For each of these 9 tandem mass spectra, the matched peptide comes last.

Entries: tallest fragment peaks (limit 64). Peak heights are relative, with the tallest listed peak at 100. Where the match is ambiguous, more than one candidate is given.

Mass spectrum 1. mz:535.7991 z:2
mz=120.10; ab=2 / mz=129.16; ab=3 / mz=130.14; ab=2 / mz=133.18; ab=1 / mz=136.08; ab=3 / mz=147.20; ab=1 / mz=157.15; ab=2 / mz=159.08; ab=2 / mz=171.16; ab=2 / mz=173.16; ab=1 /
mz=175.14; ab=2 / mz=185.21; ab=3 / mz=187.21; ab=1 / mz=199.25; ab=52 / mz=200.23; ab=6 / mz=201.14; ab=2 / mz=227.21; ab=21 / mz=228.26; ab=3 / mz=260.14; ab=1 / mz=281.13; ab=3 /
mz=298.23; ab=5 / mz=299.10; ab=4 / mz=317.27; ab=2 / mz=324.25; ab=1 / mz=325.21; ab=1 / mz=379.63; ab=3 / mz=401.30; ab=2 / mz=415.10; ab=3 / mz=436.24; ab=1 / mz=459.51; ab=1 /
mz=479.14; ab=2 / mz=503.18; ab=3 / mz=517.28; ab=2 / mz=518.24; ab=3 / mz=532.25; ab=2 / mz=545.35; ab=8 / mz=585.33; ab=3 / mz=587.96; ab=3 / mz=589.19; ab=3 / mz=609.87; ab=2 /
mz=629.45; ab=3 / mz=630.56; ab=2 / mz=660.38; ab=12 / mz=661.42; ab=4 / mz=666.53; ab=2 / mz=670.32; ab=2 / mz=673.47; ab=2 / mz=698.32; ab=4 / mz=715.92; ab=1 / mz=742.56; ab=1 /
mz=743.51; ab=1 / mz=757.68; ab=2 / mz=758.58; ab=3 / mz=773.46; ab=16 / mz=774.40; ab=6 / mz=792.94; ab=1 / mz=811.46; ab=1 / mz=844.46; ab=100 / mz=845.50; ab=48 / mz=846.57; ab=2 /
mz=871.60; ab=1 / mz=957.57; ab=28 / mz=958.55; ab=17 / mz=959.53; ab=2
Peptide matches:
  ILALDC[+125.0477]GLK (prob. 90%)
Protein match: Multifunctional protein CAD (CAD, P27708); Residues: 178-186
Assigned peaks: 129.16 [y1-18]; 199.25 [a2]; 227.21 [b2]; 298.23 [b3]; 317.27 [y3]; 545.35 [y4]; 660.38 [y5]; 661.42 [y5+i]; 773.46 [y6]; 774.40 [y6+i]; 844.46 [y7]; 845.50 [y7+i]; 957.57 [y8]; 958.55 [y8+i]

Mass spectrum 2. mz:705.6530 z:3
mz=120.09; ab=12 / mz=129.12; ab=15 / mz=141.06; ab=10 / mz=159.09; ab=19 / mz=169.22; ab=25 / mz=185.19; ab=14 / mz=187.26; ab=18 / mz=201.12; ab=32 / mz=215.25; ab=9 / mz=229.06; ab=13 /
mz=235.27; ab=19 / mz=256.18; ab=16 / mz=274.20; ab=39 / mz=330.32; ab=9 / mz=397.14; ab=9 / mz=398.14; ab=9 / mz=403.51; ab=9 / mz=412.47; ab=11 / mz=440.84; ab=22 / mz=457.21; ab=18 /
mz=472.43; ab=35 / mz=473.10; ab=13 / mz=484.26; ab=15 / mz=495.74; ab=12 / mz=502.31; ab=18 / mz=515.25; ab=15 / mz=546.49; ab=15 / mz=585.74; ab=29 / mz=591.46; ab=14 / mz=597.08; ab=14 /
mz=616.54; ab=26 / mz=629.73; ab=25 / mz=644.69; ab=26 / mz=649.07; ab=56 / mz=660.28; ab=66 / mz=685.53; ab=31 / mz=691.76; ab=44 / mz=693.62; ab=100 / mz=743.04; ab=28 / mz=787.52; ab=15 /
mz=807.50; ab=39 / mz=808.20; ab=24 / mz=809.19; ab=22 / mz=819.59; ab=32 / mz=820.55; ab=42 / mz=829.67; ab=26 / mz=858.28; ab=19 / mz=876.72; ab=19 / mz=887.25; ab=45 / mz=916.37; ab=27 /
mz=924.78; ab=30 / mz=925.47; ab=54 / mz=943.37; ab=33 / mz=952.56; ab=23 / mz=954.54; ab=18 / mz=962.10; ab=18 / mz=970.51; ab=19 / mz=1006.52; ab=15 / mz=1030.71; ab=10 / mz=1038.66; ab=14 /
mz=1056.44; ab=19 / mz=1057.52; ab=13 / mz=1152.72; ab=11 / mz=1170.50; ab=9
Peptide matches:
  HPHDIIDDINSGAVEC[+125.0477]PAS (prob. 90%)
Protein match: Large ribosomal subunit protein uL11 (RPL12, P30050); Residues: 147-165
Assigned peaks: 159.09 [y2-18]; 235.27 [b2 or b4-18(2+)]; 256.18 [y3-18]; 274.20 [y3]; 472.43 [b8(2+)]; 484.26 [y4-18]; 495.74 [b14(3+)]; 502.31 [y4]; 585.74 [b10(2+)]; 629.73 [b11(2+)]; 649.07 [b12-18(2+)]; 693.62 [b13(2+)]; 743.04 [b14(2+)]; 807.50 [b15(2+)]; 858.28 [y8]; 925.47 [b8-18]; 943.37 [b8]; 1056.44 [b9]; 1057.52 [b9+i]; 1170.50 [b10]

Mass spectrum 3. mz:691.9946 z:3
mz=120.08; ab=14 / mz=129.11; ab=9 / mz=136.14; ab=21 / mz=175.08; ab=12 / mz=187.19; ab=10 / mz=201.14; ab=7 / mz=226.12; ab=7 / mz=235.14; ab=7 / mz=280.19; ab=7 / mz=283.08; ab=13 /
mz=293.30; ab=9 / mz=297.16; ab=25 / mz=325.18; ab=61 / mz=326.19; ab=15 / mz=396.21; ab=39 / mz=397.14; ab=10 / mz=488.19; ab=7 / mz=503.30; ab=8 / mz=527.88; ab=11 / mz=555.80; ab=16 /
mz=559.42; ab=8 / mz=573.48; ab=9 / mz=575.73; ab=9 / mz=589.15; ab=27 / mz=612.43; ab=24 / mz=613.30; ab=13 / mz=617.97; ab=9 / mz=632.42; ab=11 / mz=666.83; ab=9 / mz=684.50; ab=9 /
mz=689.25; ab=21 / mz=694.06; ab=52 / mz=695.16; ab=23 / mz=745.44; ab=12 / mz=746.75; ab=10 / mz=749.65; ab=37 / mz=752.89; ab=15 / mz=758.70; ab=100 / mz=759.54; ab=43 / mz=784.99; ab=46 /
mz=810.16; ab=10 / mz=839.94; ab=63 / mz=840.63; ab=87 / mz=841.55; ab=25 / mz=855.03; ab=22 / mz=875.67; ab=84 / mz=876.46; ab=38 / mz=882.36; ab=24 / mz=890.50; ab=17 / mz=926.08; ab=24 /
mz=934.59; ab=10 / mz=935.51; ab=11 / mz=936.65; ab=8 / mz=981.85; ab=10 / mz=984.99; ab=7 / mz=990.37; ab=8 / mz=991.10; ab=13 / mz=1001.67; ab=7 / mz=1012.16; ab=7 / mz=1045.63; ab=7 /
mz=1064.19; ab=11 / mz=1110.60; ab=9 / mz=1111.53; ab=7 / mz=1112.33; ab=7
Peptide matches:
  [-17.0265]-QNVAYEYLC[+125.0477]HLEEAKR (prob. 90%)
Protein match: Ras GTPase-activating-like protein IQGAP1 (IQGAP1, P46940); Residues: 37-52
Assigned peaks: 136.14 [immonium Y]; 175.08 [y1]; 226.12 [b2]; 280.19 [b5(2+)]; 297.16 [a3]; 325.18 [b3]; 396.21 [b4]; 397.14 [b4+i]; 503.30 [y4]; 555.80 [y8(2+)]; 559.42 [b5]; 612.43 [y9(2+)]; 632.42 [y5]; 694.06 [y10(2+)]; 745.44 [y6]; 758.70 [y11(2+)]; 839.94 [y12(2+)]; 875.67 [y13(2+)]; 882.36 [y7]; 981.85 [y15(2+)]; 1110.60 [y8]; 1111.53 [y8+i]

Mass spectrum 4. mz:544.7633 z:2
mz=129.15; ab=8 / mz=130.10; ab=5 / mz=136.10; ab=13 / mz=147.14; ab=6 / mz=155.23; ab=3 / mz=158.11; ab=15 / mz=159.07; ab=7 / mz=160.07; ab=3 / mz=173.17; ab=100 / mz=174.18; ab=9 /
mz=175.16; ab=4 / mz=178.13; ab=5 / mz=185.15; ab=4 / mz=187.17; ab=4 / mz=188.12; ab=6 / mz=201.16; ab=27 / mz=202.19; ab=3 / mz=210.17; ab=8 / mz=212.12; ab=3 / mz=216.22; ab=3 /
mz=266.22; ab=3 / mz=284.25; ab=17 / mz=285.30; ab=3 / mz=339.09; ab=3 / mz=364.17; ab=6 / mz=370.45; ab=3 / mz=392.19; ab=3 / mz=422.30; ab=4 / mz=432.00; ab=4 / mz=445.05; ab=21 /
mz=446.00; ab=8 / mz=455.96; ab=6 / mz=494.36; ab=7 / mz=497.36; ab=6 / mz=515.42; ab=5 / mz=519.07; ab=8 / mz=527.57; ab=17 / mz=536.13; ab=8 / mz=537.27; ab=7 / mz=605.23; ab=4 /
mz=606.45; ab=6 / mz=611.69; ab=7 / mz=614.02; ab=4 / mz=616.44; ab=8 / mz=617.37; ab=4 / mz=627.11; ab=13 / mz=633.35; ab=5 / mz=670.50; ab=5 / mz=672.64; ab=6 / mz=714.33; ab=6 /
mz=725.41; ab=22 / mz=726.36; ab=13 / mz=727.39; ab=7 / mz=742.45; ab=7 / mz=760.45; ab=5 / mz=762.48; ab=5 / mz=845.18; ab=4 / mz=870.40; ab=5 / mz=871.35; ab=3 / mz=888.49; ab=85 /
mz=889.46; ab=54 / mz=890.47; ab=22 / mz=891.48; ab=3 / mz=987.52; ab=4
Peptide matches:
  TVYC[+125.0477]NVHK (prob. 90%)
Protein match: Transcription intermediary factor 1-beta (TRIM28, Q13263); Residues: 206-213
Assigned peaks: 129.15 [y1-18]; 136.10 [immonium Y]; 147.14 [y1]; 173.17 [a2]; 201.16 [b2]; 266.22 [y2-18]; 284.25 [y2]; 364.17 [b3]; 445.05 [y6(2+)]; 497.36 [y4]; 536.13 [prec-18(2+)]; 725.41 [y5]; 726.36 [y5+i]; 888.49 [y6]; 889.46 [y6+i]; 987.52 [y7]

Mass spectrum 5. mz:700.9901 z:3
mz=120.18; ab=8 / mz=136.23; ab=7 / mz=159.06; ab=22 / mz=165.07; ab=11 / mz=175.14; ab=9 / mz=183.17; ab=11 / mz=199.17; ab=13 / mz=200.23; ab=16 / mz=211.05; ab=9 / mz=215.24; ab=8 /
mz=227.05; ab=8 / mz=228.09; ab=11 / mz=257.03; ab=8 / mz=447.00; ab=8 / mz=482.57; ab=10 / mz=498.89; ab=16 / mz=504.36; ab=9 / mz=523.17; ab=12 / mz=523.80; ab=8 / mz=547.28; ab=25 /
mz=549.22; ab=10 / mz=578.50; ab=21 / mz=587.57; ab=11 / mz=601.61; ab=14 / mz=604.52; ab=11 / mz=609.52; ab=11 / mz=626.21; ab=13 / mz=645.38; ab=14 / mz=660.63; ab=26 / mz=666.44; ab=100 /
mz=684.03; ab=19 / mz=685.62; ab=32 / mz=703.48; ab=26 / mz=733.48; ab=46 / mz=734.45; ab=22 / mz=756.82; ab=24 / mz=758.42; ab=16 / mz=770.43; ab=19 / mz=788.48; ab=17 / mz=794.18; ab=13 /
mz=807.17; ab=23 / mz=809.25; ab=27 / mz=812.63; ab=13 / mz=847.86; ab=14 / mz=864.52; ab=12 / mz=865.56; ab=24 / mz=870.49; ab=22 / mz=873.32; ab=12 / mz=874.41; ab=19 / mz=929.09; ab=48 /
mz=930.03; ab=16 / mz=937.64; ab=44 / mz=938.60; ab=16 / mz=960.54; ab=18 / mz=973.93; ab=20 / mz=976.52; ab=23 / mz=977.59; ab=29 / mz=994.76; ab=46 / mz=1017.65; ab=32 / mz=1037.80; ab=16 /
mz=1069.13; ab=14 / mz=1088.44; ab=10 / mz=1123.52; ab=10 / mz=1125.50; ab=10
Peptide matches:
  LNQENEHIYNLWC[+125.0477]SGR (prob. 90%)
Protein match: PAT complex subunit CCDC47 (CCDC47, Q96A33); Residues: 197-212
Assigned peaks: 136.23 [immonium Y]; 159.06 [immonium W]; 175.14 [y1]; 200.23 [a2]; 215.24 [y2-17]; 228.09 [b2]; 547.28 [y4]; 733.48 [y5]; 734.45 [y5+i]; 809.25 [y12(2+)]; 865.56 [b7]; 937.64 [y14(2+)]; 960.54 [y7]; 994.76 [y15(2+)]; 1123.52 [y8]

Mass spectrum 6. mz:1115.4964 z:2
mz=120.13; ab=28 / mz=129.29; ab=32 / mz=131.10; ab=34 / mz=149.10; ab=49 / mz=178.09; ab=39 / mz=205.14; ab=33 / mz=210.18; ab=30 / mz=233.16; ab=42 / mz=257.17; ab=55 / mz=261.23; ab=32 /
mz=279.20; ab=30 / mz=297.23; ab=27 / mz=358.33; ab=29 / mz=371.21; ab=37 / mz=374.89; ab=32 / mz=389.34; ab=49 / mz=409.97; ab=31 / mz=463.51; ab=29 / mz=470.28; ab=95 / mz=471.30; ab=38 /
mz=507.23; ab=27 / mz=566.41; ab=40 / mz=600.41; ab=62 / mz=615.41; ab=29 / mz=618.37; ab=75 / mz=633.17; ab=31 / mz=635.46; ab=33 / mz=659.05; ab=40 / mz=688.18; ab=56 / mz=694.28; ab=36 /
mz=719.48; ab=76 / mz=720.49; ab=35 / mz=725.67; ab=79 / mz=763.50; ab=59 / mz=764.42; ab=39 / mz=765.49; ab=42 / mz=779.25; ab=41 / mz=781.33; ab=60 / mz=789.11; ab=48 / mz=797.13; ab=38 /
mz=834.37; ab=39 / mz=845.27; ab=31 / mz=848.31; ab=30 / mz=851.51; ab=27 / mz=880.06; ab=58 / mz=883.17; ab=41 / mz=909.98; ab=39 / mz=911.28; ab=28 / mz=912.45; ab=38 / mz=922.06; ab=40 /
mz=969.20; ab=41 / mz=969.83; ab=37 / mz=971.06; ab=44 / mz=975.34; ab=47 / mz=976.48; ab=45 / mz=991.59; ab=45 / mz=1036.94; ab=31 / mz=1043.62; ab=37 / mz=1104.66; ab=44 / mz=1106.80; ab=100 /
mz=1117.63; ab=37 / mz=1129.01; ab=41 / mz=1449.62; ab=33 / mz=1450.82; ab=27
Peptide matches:
  FIQQTYPSGGEEQAQYC[+125.0477]R (prob. 90%)
Protein match: Programmed cell death 6-interacting protein (PDCD6IP, Q8WUM4); Residues: 24-41
Assigned peaks: 233.16 [a2]; 261.23 [b2]; 371.21 [b3-18]; 389.34 [b3]; 566.41 [y3]; 600.41 [b5-18]; 618.37 [b5]; 694.28 [y4]; 725.67 [y12(2+)]; 763.50 [b6-18]; 765.49 [y5]; 781.33 [b6]; 848.31 [y14-18(2+)]; 1106.80 [prec-18(2+)]; 1449.62 [y12]

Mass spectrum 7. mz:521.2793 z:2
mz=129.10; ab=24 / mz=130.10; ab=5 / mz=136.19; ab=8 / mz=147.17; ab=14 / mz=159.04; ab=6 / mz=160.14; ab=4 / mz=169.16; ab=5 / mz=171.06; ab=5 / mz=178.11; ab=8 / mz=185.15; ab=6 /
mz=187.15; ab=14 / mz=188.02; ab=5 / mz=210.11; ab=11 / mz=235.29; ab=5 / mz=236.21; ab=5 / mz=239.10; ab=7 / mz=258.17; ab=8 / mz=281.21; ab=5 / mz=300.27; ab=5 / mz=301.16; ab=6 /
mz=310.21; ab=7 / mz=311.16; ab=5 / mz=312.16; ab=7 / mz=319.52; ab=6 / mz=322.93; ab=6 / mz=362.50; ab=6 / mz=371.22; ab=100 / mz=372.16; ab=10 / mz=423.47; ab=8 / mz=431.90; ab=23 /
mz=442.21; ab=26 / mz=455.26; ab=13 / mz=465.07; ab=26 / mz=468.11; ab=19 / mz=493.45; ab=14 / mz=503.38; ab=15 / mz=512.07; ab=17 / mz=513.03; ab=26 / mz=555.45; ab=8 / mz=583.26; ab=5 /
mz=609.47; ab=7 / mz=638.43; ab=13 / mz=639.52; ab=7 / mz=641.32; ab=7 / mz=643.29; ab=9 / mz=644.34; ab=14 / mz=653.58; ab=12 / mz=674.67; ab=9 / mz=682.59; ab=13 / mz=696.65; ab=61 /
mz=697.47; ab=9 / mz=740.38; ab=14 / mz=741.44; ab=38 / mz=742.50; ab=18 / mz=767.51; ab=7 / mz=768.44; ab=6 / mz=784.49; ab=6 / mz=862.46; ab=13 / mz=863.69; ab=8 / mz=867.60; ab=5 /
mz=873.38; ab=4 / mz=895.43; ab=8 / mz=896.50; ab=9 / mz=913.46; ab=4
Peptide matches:
  RTIAPC[+125.0477]QK (prob. 90%)
Protein match: Stress-70 protein, mitochondrial (HSPA9, P38646); Residues: 361-368
Assigned peaks: 129.10 [a1 or y1-18]; 147.17 [y1]; 258.17 [b2]; 371.22 [b3]; 372.16 [b3+i]; 442.21 [b4]; 503.38 [y3]; 583.26 [y4-17]; 784.49 [y6]; 895.43 [b7]

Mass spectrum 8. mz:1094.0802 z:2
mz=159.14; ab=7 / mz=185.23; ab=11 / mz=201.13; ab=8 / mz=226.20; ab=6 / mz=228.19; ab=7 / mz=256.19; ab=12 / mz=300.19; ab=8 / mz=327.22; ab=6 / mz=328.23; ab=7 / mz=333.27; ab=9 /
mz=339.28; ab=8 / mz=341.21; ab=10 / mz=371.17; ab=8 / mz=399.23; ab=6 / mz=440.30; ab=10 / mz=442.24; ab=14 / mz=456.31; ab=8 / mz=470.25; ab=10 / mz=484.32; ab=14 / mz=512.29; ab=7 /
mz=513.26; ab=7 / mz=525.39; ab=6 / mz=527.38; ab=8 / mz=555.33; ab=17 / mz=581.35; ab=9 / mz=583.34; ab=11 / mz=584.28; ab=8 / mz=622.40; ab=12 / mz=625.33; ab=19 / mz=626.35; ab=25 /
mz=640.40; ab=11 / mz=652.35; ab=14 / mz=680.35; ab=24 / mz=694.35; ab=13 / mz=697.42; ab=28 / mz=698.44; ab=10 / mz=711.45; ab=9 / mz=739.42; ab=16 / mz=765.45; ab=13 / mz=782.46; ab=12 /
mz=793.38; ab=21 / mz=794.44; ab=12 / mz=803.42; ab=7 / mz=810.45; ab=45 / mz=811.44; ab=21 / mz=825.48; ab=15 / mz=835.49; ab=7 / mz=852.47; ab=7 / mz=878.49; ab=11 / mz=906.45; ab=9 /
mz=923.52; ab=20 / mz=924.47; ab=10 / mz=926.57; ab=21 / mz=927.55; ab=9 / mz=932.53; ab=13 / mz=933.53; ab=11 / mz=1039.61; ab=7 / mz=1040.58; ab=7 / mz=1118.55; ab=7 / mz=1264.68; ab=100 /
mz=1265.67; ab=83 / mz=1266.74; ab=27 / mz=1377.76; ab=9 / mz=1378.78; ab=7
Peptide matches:
  LAAC[+125.0477]VNLIPQITSIYEWK (prob. 90%)
Protein match: Protein CutA (CUTA, O60888); Residues: 93-110
Assigned peaks: 159.14 [immonium W]; 185.23 [b2]; 228.19 [a3]; 256.19 [b3]; 333.27 [y2]; 456.31 [a4]; 484.32 [b4]; 555.33 [a5]; 583.34 [b5]; 625.33 [y4]; 680.35 [b6-17]; 697.42 [b6]; 698.44 [b6+i]; 782.46 [a7]; 793.38 [b7-17]; 794.44 [b7-17+i]; 803.42 [y13(2+)]; 810.45 [b7]; 811.44 [b7+i]; 825.48 [y6]; 852.47 [y14(2+)]; 906.45 [b8-17]; 923.52 [b8]; 924.47 [b8+i]; 926.57 [y7]; 927.55 [y7+i]; 1039.61 [y8]; 1264.68 [y10]; 1265.67 [y10+i]; 1377.76 [y11]; 1378.78 [y11+i]

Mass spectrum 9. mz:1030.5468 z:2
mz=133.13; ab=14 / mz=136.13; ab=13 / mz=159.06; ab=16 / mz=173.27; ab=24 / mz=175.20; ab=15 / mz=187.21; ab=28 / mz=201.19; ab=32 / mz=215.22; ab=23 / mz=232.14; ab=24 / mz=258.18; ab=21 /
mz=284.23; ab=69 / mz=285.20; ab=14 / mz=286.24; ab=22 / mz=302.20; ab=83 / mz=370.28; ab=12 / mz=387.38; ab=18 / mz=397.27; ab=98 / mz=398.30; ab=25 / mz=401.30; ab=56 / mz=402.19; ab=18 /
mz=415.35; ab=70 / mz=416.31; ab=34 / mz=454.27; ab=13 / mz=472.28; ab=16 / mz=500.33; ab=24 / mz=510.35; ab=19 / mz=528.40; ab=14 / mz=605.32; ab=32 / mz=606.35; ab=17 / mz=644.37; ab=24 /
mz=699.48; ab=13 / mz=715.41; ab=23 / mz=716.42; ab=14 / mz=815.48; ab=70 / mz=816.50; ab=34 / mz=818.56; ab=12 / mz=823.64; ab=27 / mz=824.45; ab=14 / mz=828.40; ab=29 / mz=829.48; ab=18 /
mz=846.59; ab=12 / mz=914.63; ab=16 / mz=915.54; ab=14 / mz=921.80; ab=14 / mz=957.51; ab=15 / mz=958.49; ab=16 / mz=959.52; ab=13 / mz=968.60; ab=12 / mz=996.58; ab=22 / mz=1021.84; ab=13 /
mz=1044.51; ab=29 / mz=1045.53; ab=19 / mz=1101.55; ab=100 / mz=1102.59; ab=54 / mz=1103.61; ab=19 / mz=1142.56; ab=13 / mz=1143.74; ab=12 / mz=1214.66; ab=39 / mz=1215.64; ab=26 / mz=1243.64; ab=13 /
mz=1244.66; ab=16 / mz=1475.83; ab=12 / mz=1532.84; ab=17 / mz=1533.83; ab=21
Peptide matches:
  SITIIGGGFLGSELAC[+125.0477]ALGR (prob. 90%)
Protein match: Apoptosis-inducing factor 1, mitochondrial (AIFM1, O95831); Residues: 302-321
Assigned peaks: 173.27 [a2]; 175.20 [y1]; 201.19 [b2]; 215.22 [y2-17]; 232.14 [y2]; 284.23 [b3-18]; 302.20 [b3]; 387.38 [a4]; 397.27 [b4-18]; 415.35 [b4]; 416.31 [y4]; 500.33 [a5]; 510.35 [b5-18]; 528.40 [b5]; 644.37 [y5]; 699.48 [b8]; 715.41 [y6]; 716.42 [y6+i]; 818.56 [a9]; 823.64 [y16(2+)]; 828.40 [y7 or b9-18]; 846.59 [b9]; 957.51 [y8]; 1021.84 [prec-18(2+)]; 1044.51 [y9]; 1045.53 [y9+i]; 1101.55 [y10]; 1102.59 [y10+i]; 1214.66 [y11]; 1215.64 [y11+i]; 1475.83 [y14]; 1532.84 [y15]

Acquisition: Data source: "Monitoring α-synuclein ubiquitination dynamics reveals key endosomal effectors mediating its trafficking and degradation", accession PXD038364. Source species: Homo sapiens. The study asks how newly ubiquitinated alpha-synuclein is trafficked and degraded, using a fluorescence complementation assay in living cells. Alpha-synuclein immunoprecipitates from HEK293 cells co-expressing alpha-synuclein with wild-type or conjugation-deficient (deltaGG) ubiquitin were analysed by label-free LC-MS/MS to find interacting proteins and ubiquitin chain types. Protease: trypsin. Fragment masses are of low resolution, good to about 0.5 m/z.